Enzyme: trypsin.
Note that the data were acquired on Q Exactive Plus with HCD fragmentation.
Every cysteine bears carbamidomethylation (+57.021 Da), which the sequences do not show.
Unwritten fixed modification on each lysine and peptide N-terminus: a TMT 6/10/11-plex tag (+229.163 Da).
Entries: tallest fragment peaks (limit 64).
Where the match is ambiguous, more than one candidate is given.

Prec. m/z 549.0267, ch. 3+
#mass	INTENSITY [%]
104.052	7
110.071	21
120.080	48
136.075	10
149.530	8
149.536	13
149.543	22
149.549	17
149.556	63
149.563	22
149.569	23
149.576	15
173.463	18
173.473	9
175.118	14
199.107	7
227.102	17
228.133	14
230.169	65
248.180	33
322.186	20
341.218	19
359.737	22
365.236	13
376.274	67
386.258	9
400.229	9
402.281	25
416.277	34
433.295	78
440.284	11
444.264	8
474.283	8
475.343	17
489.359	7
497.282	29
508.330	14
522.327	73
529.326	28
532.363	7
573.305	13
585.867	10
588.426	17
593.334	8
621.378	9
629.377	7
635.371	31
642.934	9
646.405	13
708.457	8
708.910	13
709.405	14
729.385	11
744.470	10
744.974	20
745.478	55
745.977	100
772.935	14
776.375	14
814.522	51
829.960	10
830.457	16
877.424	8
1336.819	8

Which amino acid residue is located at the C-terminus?
K (lysine).

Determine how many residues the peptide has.
The peptide is 8 residues long.

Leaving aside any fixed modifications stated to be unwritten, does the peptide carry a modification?
None.

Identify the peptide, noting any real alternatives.
MKIPEIVK
ID confidence: high, 99%
Not ruled out: none close

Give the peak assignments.
imm(M) 104.052, whole tag 230.169, b2 2+ 359.737, y1 376.274, b3 2+ 416.277, y2 475.343, b5 2+ 529.326, b6 2+ 585.867, y3 588.426, y7 2+ 642.934, y5 814.522